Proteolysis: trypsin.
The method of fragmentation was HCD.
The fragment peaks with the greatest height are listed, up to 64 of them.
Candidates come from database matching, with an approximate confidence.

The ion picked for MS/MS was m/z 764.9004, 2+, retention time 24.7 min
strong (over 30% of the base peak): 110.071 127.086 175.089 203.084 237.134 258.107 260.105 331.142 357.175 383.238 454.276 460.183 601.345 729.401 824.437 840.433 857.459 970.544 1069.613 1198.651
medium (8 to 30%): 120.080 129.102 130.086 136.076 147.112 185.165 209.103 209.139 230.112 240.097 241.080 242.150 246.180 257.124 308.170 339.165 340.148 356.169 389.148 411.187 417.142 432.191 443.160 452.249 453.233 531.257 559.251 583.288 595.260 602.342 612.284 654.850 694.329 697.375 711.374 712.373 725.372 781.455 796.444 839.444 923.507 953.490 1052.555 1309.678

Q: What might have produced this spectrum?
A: AMQEVLQQFAHVK - 0.99

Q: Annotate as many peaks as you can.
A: {"110.071": "imm H", "120.080": "imm F", "129.102": "y1-H2O", "130.086": "y1-NH3", "147.112": "y1", "175.089": "a2", "203.084": "b2", "209.103": "AH internal", "209.139": "HV-CO internal", "230.112": "QE-CO internal", "237.134": "HV internal", "240.097": "QE-H2O internal", "242.150": "LQ internal", "246.180": "y2", "257.124": "QQ internal", "258.107": "QE internal", "260.105": "MQ internal", "308.170": "AHV internal", "331.142": "b3", "339.165": "QEV-H2O internal", "356.169": "FAH internal", "357.175": "QEV internal", "383.238": "y3", "389.148": "MQE internal", "432.191": "a4", "443.160": "b4-NH3", "454.276": "y4", "460.183": "b4", "531.257": "a5", "559.251": "b5", "601.345": "y5", "654.850": "y11-H2O++", "712.373": "y6-NH3", "729.401": "y6", "840.433": "y7-NH3", "857.459": "y7", "970.544": "y8", "1069.613": "y9", "1198.651": "y10", "1309.678": "y11-NH3"}

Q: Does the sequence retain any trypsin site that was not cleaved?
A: No.

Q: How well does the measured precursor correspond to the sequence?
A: -0.4 ppm, based on a calculated m/z of 764.9007.

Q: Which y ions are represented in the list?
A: y1, y2, y3, y4, y5, y6, y7, y8, y9 and y10.

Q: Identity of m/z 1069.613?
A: m/z 1069.613 is due to y9, that is, the last 9 residues (VLQQFAHVK), charge 1+.